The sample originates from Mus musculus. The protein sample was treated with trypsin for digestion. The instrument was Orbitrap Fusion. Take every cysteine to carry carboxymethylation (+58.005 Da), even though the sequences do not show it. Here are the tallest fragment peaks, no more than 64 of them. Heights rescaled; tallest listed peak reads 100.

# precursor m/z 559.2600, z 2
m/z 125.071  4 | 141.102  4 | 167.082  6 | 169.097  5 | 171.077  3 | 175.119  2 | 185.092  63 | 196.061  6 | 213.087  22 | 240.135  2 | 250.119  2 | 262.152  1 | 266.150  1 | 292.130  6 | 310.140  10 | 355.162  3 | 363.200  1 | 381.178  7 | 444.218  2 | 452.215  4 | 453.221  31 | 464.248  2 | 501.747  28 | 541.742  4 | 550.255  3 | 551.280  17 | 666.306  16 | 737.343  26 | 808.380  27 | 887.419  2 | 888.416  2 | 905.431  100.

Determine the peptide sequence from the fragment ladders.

The uncharged mass of the precursor at m/z 559.2600 (2+) is 1116.505 Da.

Reading from the C-terminal end, the y series starts at water plus a proton (19.018):
y1 175.119: +156.101 = R
y2 262.152: +87.033 = S
y3 363.200: +101.048 = T
y4 464.248: +101.048 = T
y5 551.280: +87.032 = S
y6 666.306: +115.026 = D
y7 737.343: +71.037 = A
y8 808.380: +71.037 = A
y9 905.431: +97.051 = P
Step from the final y ion to the whole peptide (MH+): 212.08 = a gap, perhaps D + P

b series, N-terminal residue first, counted from a proton (1.007):
b2 213.087: +212.080 = a gap, perhaps D + P
b3 310.140: +97.053 = P
b4 381.178: +71.038 = A
b5 452.215: +71.037 = A

Putting the steps together: <gap 212.080>PAADSTTSR. This is not a full sequence.

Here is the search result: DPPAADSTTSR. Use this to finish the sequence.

212.080: DP, 212.080 by calculation
Its calculated mass is 1116.505 Da, and the precursor gives 1116.505.

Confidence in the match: 0.99
Peaks accounted for: 141.102: internal-PA-CO; 169.097: internal-PA; 175.119: y1; 185.092: a2; 213.087: b2; 240.135: internal-PAA; 262.152: y2; 266.150: internal-PPA; 292.130: b3-H2O; 310.140: b3; 355.162: internal-PAAD; 363.200: y3; 381.178: b4; 444.218: y9-H2O(2+); 452.215: b5; 453.221: y9(2+); 464.248: y4; 501.747: y10(2+); 550.255: p-H2O(2+); 551.280: y5; 666.306: y6; 737.343: y7; 808.380: y8; 887.419: y9-H2O; 888.416: y9-NH3; 905.431: y9